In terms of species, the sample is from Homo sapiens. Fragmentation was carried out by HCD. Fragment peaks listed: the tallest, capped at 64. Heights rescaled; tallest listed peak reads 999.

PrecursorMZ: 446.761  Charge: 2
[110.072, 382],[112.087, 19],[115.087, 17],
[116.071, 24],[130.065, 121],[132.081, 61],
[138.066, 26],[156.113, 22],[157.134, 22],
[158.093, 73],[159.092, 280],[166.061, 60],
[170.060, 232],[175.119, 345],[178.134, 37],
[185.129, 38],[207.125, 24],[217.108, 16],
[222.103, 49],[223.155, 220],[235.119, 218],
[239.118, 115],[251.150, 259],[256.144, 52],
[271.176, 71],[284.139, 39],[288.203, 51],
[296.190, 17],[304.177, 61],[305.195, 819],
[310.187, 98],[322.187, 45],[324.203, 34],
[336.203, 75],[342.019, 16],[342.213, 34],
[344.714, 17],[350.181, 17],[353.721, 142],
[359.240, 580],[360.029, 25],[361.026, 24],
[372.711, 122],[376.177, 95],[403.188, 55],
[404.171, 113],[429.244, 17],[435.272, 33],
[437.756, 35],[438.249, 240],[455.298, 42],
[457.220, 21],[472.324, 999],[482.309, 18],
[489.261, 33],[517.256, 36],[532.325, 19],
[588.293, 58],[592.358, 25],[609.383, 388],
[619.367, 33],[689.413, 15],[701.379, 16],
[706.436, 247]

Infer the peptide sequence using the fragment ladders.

Precursor neutral mass is 891.507 Da (m/z 446.761, charge state 2+).

y ladder, starting at 19.018 for water plus a proton, read from the C-terminus:
y1 175.119: +156.101 = R
y2 288.203: +113.084 = L/I
y3 359.240: +71.037 = A
y4 472.324: +113.084 = L/I
y5 609.383: +137.059 = H
y6 706.436: +97.053 = P
Mass difference, last y ion to MH+: 186.08 = W

It matches WPHLALR, which is 891.508 Da by calculation. The mass differences alone cannot distinguish L from I.

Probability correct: 0.99
Peaks accounted for:
m/z 110.072: immonium H
m/z 112.087: immonium R-NH3
m/z 157.134: internal LA-CO
m/z 158.093: y1-NH3
m/z 159.092: immonium W
m/z 175.119: y1
m/z 185.129: internal LA
m/z 207.125: internal PH-CO
m/z 223.155: internal HL-CO
m/z 235.119: internal PH
m/z 251.150: internal HL
m/z 256.144: a2
m/z 271.176: y2-NH3
m/z 284.139: b2
m/z 288.203: y2
m/z 305.195: y5^2
m/z 322.187: internal HLA
m/z 342.213: y3-NH3
m/z 353.721: y6^2
m/z 359.240: y3
m/z 403.188: b3-H2O
m/z 435.272: internal HLAL
m/z 437.756: precursor-H2O^2
m/z 438.249: precursor-NH3^2
m/z 455.298: y4-NH3
m/z 472.324: y4
m/z 532.325: internal PHLAL
m/z 592.358: y5-NH3
m/z 609.383: y5
m/z 689.413: y6-NH3
m/z 706.436: y6